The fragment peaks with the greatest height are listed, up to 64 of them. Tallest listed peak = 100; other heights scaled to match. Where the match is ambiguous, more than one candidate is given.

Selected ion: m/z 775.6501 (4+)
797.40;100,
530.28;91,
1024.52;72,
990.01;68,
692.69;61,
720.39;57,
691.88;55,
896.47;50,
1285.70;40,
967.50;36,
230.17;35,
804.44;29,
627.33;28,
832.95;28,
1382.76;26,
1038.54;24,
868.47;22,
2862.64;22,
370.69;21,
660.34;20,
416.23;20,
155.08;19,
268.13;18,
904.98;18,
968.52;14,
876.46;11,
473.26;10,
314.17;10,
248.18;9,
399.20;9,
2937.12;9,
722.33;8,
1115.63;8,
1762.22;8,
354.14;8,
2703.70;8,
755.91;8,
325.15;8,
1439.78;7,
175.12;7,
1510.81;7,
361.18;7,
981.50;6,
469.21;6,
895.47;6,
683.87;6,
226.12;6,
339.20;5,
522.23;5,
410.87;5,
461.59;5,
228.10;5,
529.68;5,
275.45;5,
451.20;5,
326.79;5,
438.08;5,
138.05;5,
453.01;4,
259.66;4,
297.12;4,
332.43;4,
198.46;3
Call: [TMT6plex]-GEGGPP[Oxidation]GVAGPP[Oxidation]GGSGPAGPP[Oxidation]GP[Oxidation]QGVK[TMT6plex]GER (medium)
Precursor neutral mass: 3098.571 Da
Assigned peaks:
797.40;100 "b7",
530.28;91 "b4",
1024.52;72 "b10",
990.01;68 "y19^2+",
692.69;61 "y20^3+",
720.39;57 "y12^2+",
691.88;55 "y11^2+",
896.47;50 "b8",
1285.70;40 "y10",
967.50;36 "b9",
230.17;35 "whole tag",
804.44;29 "y14^2+",
627.33;28 "b5",
832.95;28 "y15^2+",
1382.76;26 "y11",
1038.54;24 "y20^2+",
868.47;22 "a8",
2862.64;22 "?",
370.69;21 "?",
660.34;20 "y19^3+",
416.23;20 "b2",
155.08;19 "int(GP)",
268.13;18 "int(GPP[Oxidation])",
904.98;18 "y17^2+",
968.52;14 "?",
876.46;11 "y16^2+",
473.26;10 "b3",
314.17;10 "?",
248.18;9 "?",
399.20;9 "?",
2937.12;9 "?",
722.33;8 "?",
1115.63;8 "y8",
1762.22;8 "?",
354.14;8 "?",
2703.70;8 "?",
755.91;8 "y13^2+",
325.15;8 "int(GGPP[Oxidation])",
1439.78;7 "y12",
175.12;7 "y1",
1510.81;7 "y13",
361.18;7 "y3",
981.50;6 "y19-17^2+",
469.21;6 "int(P[Oxidation]GP[Oxidation]QG)",
895.47;6 "y28^3+",
683.87;6 "?",
226.12;6 "int(AGP)",
339.20;5 "?",
522.23;5 "?",
410.87;5 "?",
461.59;5 "y11^3+",
228.10;5 "int(P[Oxidation]GG)",
529.68;5 "?",
275.45;5 "?",
451.20;5 "?",
326.79;5 "?",
438.08;5 "?",
138.05;5 "?",
453.01;4 "?",
259.66;4 "?",
297.12;4 "?",
332.43;4 "?",
198.46;3 "?"

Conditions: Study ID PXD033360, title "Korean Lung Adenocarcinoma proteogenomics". Taxon: Homo sapiens. Sample details: material: lung tissue; clinical group: never-smoker lung adenocarcinoma without EGFR or ALK alteration; extract: tryptic peptides, high-pH reversed-phase fraction, global proteome; fraction: 2. Proteolysis was carried out with trypsin. MS/MS on Q Exactive, fragmentation by HCD.